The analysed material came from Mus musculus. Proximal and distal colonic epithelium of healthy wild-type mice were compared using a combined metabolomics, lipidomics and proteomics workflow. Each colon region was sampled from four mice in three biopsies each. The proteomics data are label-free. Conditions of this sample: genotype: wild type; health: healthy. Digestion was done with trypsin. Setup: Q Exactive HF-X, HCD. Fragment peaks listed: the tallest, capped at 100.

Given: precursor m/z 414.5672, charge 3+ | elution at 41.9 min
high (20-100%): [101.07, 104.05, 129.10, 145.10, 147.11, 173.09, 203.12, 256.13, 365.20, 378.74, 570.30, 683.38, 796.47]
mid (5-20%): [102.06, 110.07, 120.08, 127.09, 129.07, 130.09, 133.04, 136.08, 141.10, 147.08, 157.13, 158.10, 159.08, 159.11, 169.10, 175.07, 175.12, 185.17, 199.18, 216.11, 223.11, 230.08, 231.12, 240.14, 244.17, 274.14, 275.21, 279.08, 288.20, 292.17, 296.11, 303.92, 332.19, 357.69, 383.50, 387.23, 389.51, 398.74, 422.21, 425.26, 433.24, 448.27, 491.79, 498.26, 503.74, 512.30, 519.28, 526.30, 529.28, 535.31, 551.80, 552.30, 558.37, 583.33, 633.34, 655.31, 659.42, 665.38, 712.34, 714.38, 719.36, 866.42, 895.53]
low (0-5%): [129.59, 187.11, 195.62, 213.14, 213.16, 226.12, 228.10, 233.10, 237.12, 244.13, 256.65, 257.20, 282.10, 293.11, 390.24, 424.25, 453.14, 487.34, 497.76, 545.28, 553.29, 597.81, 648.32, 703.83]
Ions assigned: 147.11 = y1, 332.19 = y3, 433.24 = y4, 570.30 = y5, 683.38 = y6, 796.47 = y7, 398.74 = y7(2+), 895.53 = y8, 448.27 = y8(2+), 491.79 = y9(2+), 535.31 = y10(2+), 173.09 = b2, 129.10 = y1-H2O, 130.09 = y1-NH3, 665.38 = y6-H2O, 526.30 = y10-H2O(2+), 145.10 = a2, 256.13 = internal SSV-H2O, 274.14 = internal SSV, 387.23 = internal SSVL, 101.07 = immonium Q, 110.07 = immonium H
Candidates:
1. TASSVLLHTGQK	0.99
Explained intensity: 43%; Neutral mass: 1240.680 Da